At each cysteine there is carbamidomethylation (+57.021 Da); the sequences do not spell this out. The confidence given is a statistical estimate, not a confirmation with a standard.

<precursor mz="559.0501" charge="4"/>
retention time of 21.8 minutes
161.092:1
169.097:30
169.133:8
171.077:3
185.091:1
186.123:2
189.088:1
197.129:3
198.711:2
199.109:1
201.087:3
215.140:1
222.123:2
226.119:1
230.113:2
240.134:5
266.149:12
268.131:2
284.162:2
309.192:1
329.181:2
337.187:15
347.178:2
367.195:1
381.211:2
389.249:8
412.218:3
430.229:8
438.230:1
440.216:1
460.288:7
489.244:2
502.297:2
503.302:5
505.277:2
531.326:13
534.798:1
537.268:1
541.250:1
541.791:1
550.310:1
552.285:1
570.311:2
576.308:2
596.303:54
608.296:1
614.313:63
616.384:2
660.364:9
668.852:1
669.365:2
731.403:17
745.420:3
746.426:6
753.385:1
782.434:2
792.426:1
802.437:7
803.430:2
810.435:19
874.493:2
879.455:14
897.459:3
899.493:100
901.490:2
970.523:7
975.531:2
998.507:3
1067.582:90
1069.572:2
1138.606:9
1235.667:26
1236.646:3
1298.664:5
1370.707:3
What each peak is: internal ST-CO = 161.09 | internal PA = 169.10 | internal PV-CO = 169.13 | internal ST-H2O = 171.08 | internal PS = 185.09 | internal GK = 186.12 | internal ST = 189.09 | internal PV = 197.13 | internal TP = 199.11 | internal AE = 201.09 | internal APA = 240.13 | internal PAP = 266.15 | b3 = 329.18 | internal PAPA = 337.19 | b7-H2O++ = 347.18 | internal TPAP = 367.20 | internal PSPV = 381.21 | y4 = 389.25 | b4-H2O = 412.22 | b4 = 430.23 | y5 = 460.29 | internal PAPAPA = 505.28 | y6 = 531.33 | internal PAPAAE = 537.27 | b6-H2O = 596.30 | b6 = 614.31 | y7 = 660.36 | y15++ = 668.85 | y8 = 731.40 | a8 = 782.43 | b8-H2O = 792.43 | y9 = 802.44 | b8 = 810.44 | b9-H2O = 879.46 | b9 = 897.46 | y10 = 899.49 | y11 = 970.52 | b10 = 998.51 | y12 = 1067.58 | y13 = 1138.61 | y14 = 1235.67
Match: KAETPSPVSTPAPAPAAEAAGGKK, 99%
Mods: none
Formula: C97H161N27O33
Matched intensity: 89%
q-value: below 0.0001
Order taken from the database: K1-E3, P5-S6, P7-V8, G21-K24

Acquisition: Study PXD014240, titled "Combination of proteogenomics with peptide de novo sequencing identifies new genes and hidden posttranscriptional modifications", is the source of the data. Organism(s): Sordaria macrospora. Sample details: strain: R19027 (wild type); genotype: wild type; genome: PRJNA391581; material: mycelium; time: 7 days; medium: BMM liquid medium; method: trypsin digestion, pH 8. Enzyme: trypsin.